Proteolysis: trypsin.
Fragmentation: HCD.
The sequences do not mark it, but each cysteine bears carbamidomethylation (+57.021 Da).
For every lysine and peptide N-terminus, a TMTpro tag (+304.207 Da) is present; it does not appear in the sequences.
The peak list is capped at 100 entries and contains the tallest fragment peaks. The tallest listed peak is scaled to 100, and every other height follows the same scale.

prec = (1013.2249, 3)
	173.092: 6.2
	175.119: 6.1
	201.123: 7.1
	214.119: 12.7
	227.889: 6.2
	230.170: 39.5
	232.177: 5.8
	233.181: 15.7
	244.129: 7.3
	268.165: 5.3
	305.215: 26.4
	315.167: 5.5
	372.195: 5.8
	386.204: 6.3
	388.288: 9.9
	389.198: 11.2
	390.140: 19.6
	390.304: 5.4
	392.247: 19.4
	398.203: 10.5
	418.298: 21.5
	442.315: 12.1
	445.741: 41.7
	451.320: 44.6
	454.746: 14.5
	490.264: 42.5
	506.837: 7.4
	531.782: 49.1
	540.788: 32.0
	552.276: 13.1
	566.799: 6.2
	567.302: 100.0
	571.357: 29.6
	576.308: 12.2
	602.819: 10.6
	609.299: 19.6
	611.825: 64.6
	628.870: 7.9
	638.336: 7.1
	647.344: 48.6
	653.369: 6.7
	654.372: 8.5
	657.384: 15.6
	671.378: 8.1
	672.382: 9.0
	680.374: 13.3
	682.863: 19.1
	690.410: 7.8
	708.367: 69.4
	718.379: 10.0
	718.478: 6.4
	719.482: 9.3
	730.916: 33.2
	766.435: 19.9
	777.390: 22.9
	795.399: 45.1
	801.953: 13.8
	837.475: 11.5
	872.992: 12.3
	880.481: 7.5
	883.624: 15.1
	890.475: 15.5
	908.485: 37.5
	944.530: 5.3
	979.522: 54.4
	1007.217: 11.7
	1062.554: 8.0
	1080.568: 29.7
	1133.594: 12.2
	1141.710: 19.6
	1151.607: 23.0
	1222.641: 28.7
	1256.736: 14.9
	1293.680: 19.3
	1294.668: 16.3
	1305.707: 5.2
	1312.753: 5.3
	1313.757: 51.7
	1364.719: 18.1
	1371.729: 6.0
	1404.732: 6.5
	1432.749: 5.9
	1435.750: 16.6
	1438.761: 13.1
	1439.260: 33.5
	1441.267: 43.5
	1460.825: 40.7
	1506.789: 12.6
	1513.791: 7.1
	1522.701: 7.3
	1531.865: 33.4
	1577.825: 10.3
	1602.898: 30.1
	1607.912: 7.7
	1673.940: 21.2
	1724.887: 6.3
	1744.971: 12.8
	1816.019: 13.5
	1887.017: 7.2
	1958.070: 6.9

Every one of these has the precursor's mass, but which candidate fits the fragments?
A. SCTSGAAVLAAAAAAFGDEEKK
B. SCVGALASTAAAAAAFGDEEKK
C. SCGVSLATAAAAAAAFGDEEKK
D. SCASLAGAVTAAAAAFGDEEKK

C
Matches among the b and y ions: 32 for A, 33 for B, 38 for C and 30 for D.

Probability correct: 99%
Peaks accounted for: 173.092 = AT internal | 201.123 = SL internal | 214.119 = AAA internal | 244.129 = GVS internal | 305.215 = tag ion | 315.167 = ATAA internal | 392.247 = b1 | 442.315 = y2^2 | 451.320 = y1 | 506.837 = y3^2 | 552.276 = b2 | 571.357 = y4^2 | 609.299 = b3 | 628.870 = y5^2 | 657.384 = y6^2 | 680.374 = a4 | 708.367 = b4 | 730.916 = y7^2 | 766.435 = y8^2 | 777.390 = b5-H2O | 795.399 = b5 | 801.953 = y9^2 | 837.475 = y10^2 | 872.992 = y11^2 | 883.624 = y2 | 890.475 = b6-H2O | 908.485 = b6 | 979.522 = b7 | 1007.217 = precursor-H2O^3 | 1062.554 = b8-H2O | 1080.568 = b8 | 1133.594 = b9-H2O | 1141.710 = y4 | 1151.607 = b9 | 1222.641 = b10 | 1256.736 = y5 | 1293.680 = b11 | 1313.757 = y6 | 1364.719 = b12 | 1435.750 = b13 | 1460.825 = y7 | 1506.789 = b14 | 1531.865 = y8 | 1577.825 = b15 | 1602.898 = y9 | 1673.940 = y10 | 1724.887 = b16 | 1744.971 = y11 | 1816.019 = y12 | 1958.070 = y14